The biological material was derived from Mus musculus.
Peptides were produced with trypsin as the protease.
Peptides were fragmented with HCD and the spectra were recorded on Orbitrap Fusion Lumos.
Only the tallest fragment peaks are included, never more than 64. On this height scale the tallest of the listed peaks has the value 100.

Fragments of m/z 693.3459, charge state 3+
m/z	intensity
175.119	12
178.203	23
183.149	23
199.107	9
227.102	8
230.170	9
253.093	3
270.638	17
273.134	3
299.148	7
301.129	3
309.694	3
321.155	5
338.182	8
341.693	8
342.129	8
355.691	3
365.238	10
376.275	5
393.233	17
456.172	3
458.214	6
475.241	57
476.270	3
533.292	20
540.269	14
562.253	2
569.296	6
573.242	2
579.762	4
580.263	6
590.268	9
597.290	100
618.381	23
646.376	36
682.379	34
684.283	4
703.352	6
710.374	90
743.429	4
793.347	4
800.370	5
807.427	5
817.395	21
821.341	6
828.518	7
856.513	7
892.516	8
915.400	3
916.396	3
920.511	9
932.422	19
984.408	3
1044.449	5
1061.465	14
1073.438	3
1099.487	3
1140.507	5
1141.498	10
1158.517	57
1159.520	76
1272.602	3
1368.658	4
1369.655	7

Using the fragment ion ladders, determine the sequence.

Precursor m/z 693.3459 at 3+ works out to 2077.016 Da neutral mass.

Series: y; read from: C-terminus; start: water plus a proton (19.018):
y1 175.119: +156.101 = R
y2 338.182: +163.063 = Y
y3 475.241: +137.059 = H
y4 590.268: +115.027 = D
y5 703.352: +113.084 = L/I
y6 817.395: +114.043 = N
y7 932.422: +115.027 = D
y8 1061.465: +129.043 = E
y9 1158.517: +97.052 = P
y11 1368.658: +210.141 = a gap that could be L/I + P
Gap between the last y ion and the whole peptide (MH+): 709.37 = a gap, left open

The b-ion series, read from the N-terminus, with a start of 1.007 (one proton):
b1 393.233: +392.226 = Y with the terminal +229.16
b2 540.269: +147.036 = M(+15.99)
b3 597.290: +57.021 = G
b4 710.374: +113.084 = L/I
b5 807.427: +97.053 = P
b6 920.511: +113.084 = L/I

The matched sequence, (+229.16)-YM(+15.99)GLPIPEDNLDHYR, has a theoretical mass of 2077.014 Da. Caveat: nothing in these steps tells L from I.

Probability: 0.99
Fragment annotation: 175.119 [y1], 199.107 [internal PE-CO], 227.102 [internal PE], 230.170 [intact tag], 253.093 [internal DH], 273.134 [internal HY-CO], 301.129 [internal HY], 321.155 [y2-NH3], 338.182 [y2], 342.129 [internal PED], 365.238 [a1], 393.233 [b1], 456.172 [internal PEDN], 458.214 [y3-NH3], 475.241 [y3], 476.270 [b2-CH4SO], 533.292 [b3-CH4SO], 540.269 [b2], 569.296 [a3], 573.242 [y4-NH3], 579.762 [y9^2], 590.268 [y4], 597.290 [b3], 646.376 [b4-CH4SO], 682.379 [a4], 684.283 [internal PEDNLD], 703.352 [y5], 710.374 [b4], 743.429 [b5-CH4SO], 800.370 [y6-NH3], 807.427 [b5], 817.395 [y6], 856.513 [b6-CH4SO], 892.516 [a6], 915.400 [y7-NH3], 916.396 [y7-NH3 13C], 920.511 [b6], 932.422 [y7], 1061.465 [y8], 1140.507 [y9-H2O], 1141.498 [y9-NH3], 1158.517 [y9], 1159.520 [y9 13C], 1368.658 [y11]